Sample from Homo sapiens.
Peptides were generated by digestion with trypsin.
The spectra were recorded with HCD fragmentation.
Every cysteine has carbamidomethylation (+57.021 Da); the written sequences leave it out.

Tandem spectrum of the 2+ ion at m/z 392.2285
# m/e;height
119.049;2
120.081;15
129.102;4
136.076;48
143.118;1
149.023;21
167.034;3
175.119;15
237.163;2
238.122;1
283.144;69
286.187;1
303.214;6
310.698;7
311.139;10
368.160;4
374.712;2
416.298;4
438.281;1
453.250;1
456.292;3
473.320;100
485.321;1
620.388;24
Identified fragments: 175.119 [y_1], 303.214 [y_2], 416.298 [y_3], 473.320 [y_4], 237.163 [y_4^2+], 620.388 [y_5], 310.698 [y_5^2+], 311.139 [b_2], 368.160 [b_3], 286.187 [y_2-NH3], 456.292 [y_4-NH3], 283.144 [a_2], 120.081 [imm. F], 136.076 [imm. Y]
Call: YFGIKR, 98%
Mods: none | Calculated mass: 782.4439 Da | Precursor error: -1.9 ppm | Intensity explained: 89% | Bond coverage: 5 of 5 | Protein: DNA-directed RNA polymerases I, II, and III subunit RPABC1 (POLR2E, P19388)